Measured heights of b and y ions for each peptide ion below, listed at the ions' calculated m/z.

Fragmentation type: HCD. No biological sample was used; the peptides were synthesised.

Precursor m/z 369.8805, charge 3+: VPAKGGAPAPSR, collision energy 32
175.119: 23.0 "y1"
180.106: 11.0 "y3(2+)"
197.128: 3.0 "b2"
262.151: 11.0 "y2"
264.150: 12.0 "y5(2+)"
339.700: 2.0 "b8(2+)"
359.204: 100.0 "y3"
420.738: 19.0 "y9(2+)"
430.241: 31.0 "y4"
456.257: 6.0 "y10(2+)"
504.783: 7.0 "y11(2+)"
527.294: 50.0 "y5"
581.341: 12.0 "b7"
598.331: 5.0 "y6"
655.352: 13.0 "y7"
712.374: 66.0 "y8"
840.469: 11.0 "y9"
911.506: 7.0 "y10"

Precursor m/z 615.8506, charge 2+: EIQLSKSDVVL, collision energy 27
132.102: 35.0 "y1"
231.170: 41.0 "y2"
243.134: 13.0 "b2"
451.235: 6.0 "b8(2+)"
494.787: 5.0 "y9(2+)"
500.769: 13.0 "b9(2+)"
550.303: 5.0 "b10(2+)"
571.309: 6.0 "b5"
660.393: 6.0 "y6"
699.404: 2.0 "b6"
747.425: 28.0 "y7"
786.436: 2.0 "b7"
860.509: 27.0 "y8"
901.463: 26.0 "b8"
988.567: 19.0 "y9"
1000.531: 100.0 "b9"
1099.599: 20.0 "b10"

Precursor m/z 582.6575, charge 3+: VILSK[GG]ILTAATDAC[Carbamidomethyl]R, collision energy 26
175.119: 3.0 "y1"
213.160: 64.0 "b2"
311.634: 5.0 "y5(2+)"
326.244: 8.0 "b3"
335.150: 2.0 "y2"
347.153: 2.0 "y6(2+)"
382.671: 2.0 "y7(2+)"
384.753: 2.0 "b6(2+)"
406.187: 13.0 "y3"
413.276: 3.0 "b4"
433.195: 6.0 "y8(2+)"
441.295: 2.0 "b7(2+)"
489.737: 3.0 "y9(2+)"
491.818: 3.0 "b8(2+)"
521.214: 25.0 "y4"
527.337: 5.0 "b9(2+)"
562.856: 3.0 "b10(2+)"
613.379: 1.0 "b11(2+)"
622.261: 56.0 "y5"
655.414: 3.0 "b5"
667.348: 14.0 "y11(2+)"
693.298: 53.0 "y6"
710.864: 30.0 "y12(2+)"
764.336: 35.0 "y7"
767.406: 100.0 "y13(2+)"
768.498: 6.0 "b6"
823.948: 9.0 "y14(2+)"
865.383: 41.0 "y8"
881.582: 8.0 "b7"
978.467: 20.0 "y9"
982.630: 4.0 "b8"
1053.667: 2.0 "b9"
1091.551: 9.0 "y10"
1124.704: 1.0 "b10"

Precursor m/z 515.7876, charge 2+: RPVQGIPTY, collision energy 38
182.081: 25.0 "y1"
241.148: 2.0 "b4(2+)"
254.161: 3.0 "b2"
269.658: 4.0 "b5(2+)"
283.129: 32.0 "y2"
326.200: 2.0 "b6(2+)"
353.230: 4.0 "b3"
380.182: 35.0 "y3"
481.288: 8.0 "b4"
538.310: 91.0 "b5"
550.287: 1.0 "y5"
651.394: 100.0 "b6"
849.494: 10.0 "b8"

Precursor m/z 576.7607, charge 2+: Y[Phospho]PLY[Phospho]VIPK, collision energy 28
147.113: 18.0 "y1"
244.166: 54.0 "y2"
341.090: 5.0 "b2"
406.720: 6.0 "y6(2+)"
454.174: 7.0 "b3"
455.246: 100.0 "y7(2+)"
699.348: 21.0 "y5"
796.272: 31.0 "b5"
812.432: 28.0 "y6"
909.356: 16.0 "b6"

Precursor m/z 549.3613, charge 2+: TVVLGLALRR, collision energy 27
175.119: 98.0 "y1"
201.123: 100.0 "b2"
300.192: 80.0 "b3"
331.220: 7.0 "y2"
343.227: 6.0 "y6(2+)"
399.769: 25.0 "y7(2+)"
413.276: 12.0 "b4"
444.304: 8.0 "y3"
449.303: 79.0 "y8(2+)"
470.297: 7.0 "b5"
498.837: 8.0 "y9(2+)"
515.341: 17.0 "y4"
583.381: 5.0 "b6"
628.425: 12.0 "y5"
685.447: 53.0 "y6"
798.531: 33.0 "y7"
897.599: 17.0 "y8"
923.604: 75.0 "b9"

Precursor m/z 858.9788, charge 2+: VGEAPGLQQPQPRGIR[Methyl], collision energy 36
157.097: 20.0 "b2"
189.135: 54.0 "y1"
286.140: 43.0 "b3"
357.177: 15.0 "b4"
359.240: 14.0 "y3"
483.286: 3.0 "y8(2+)"
603.857: 4.0 "y10(2+)"
612.394: 14.0 "y5"
624.335: 5.0 "b7"
680.894: 73.0 "y12(2+)"
716.413: 100.0 "y13(2+)"
752.394: 6.0 "b8"
809.445: 6.0 "y15(2+)"
837.505: 29.0 "y7"
880.452: 5.0 "b9"
965.564: 5.0 "y8"
1093.623: 3.0 "y9"
1360.781: 9.0 "y12"
1528.823: 4.0 "b15"

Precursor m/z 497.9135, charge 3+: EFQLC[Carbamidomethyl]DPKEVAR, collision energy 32
175.119: 5.0 "y1"
246.156: 4.0 "y2"
277.118: 2.0 "b2"
301.685: 5.0 "y5(2+)"
345.224: 9.0 "y3"
350.211: 100.0 "y6(2+)"
405.177: 2.0 "b3"
407.725: 5.0 "y7(2+)"
474.267: 26.0 "y4"
487.740: 39.0 "y8(2+)"
544.282: 37.0 "y9(2+)"
602.362: 13.0 "y5"
608.311: 6.0 "y10(2+)"
699.415: 47.0 "y6"
814.442: 10.0 "y7"
974.472: 6.0 "y8"

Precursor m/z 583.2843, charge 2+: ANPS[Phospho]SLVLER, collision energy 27
175.119: 2.0 "y1"
186.087: 5.0 "b2"
304.162: 2.0 "y2"
417.246: 6.0 "y3"
490.744: 100.0 "y8(2+)"
516.314: 4.0 "y4"
547.766: 2.0 "y9(2+)"
629.398: 2.0 "y5"
716.430: 3.0 "y6"
980.481: 3.0 "y8"

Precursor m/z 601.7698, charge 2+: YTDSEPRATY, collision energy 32
182.081: 5.0 "y1"
265.118: 17.0 "b2"
283.129: 2.0 "y2"
380.145: 4.0 "b3"
467.177: 2.0 "b4"
510.267: 2.0 "y4"
607.320: 100.0 "y5"
736.362: 9.0 "y6"
823.394: 50.0 "y7"
920.411: 6.0 "b8"
938.421: 81.0 "y8"
1021.458: 5.0 "b9"
1039.469: 33.0 "y9"

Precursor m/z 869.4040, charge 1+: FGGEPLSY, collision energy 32
182.081: 9.0 "y1"
205.097: 9.0 "b2"
262.119: 22.0 "b3"
269.113: 34.0 "y2"
382.197: 12.0 "y3"
391.161: 23.0 "b4"
479.250: 100.0 "y4"
488.214: 12.0 "b5"
601.298: 18.0 "b6"
688.330: 11.0 "b7"

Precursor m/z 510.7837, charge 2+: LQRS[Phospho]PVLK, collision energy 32
147.113: 100.0 "y1"
242.150: 11.0 "b2"
260.197: 84.0 "y2"
381.189: 8.0 "b6(2+)"
398.251: 11.0 "b3"
454.242: 6.0 "y7(2+)"
456.318: 56.0 "y4"
565.249: 37.0 "b4"
761.371: 80.0 "b6"
779.418: 10.0 "y6"
874.455: 46.0 "b7"